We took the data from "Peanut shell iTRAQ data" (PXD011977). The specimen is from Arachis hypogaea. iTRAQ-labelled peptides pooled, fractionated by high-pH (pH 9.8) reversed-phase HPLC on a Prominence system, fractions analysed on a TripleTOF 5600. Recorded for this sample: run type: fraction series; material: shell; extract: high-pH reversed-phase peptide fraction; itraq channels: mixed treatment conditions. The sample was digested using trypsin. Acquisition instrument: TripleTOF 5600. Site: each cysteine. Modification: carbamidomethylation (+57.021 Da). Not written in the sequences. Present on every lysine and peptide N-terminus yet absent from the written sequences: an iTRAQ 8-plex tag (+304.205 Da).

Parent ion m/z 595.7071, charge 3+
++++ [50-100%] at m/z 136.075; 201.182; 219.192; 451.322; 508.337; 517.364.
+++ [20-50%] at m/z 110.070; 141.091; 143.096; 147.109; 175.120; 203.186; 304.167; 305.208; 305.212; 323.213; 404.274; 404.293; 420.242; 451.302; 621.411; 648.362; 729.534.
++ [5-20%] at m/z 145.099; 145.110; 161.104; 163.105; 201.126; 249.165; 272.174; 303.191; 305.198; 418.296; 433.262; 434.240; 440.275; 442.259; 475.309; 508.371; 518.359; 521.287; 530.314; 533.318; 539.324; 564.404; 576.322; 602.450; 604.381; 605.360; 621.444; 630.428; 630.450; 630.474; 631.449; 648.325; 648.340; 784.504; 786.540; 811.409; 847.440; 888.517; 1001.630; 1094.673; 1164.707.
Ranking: {"VLIVGGTGYIGK": "99%"}
Modified residues: only the fixed ones; Formula: C69[13C]14H141N19[15N]2O21; Monoisotopic mass: 1784.1021 Da; Mass error: -1.5 ppm; Bonds covered: 8 of 11; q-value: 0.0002; Precursor neutral mass: 1784.099 Da; Order not shown by the fragments: V4-G5, G6-G8
Peak labels:
* 136.075 = immonium Y
* 305.212 = intact tag
* 404.274 = b1
* 451.322 = y1
* 508.337 = y2
* 517.364 = b2
* 602.450 = a3
* 621.411 = y3
* 630.450 = b3
* 786.540 = b5
* 1001.630 = b8
* 1164.707 = b9